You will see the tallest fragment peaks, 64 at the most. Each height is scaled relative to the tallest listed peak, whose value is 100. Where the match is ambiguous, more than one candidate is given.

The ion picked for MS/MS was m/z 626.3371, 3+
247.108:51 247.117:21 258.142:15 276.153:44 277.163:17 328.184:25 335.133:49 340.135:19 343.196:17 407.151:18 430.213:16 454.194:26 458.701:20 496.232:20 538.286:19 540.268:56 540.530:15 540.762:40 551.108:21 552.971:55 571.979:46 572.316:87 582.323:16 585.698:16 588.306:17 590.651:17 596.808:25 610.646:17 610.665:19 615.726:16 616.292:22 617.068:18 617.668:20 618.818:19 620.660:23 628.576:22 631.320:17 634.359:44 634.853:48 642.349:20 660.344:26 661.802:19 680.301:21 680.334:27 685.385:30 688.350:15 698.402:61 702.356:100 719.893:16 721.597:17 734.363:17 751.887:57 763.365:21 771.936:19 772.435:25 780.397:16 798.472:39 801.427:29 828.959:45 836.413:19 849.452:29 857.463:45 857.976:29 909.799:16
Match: YGNFKPRTDLPNVVEK
Match probability: 99%
Modifications: none | Elemental formula: C85H133N23O25 | Calculated mass: 1875.9843 Da | Precursor error: +2.8 ppm | Bond coverage: 10 of 15 | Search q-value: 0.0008 | Neutral mass: 1875.989 Da | Termini: one end was not made by the enzyme | Order not shown by the fragments: P6-D9, P11-N12, E15-K16
Peak assignments:
258.142,y2-H2O
276.153,y2
328.184,int(VVE)
335.133,b3
343.196,y6^2
540.268,b9^2
552.971,y14^3
571.979,y15^3
572.316,y15^3+i
588.306,b10-NH3^2
596.808,b10^2
620.660,precursor-NH3^3
634.359,y11^2
685.385,y6
698.402,y12^2
702.356,b12^2
751.887,b13^2
771.936,y13^2
772.435,y13^2+i
798.472,y7
801.427,b14^2
828.959,y14^2
857.463,y15^2

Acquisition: MS/MS acquired on timsTOF Pro.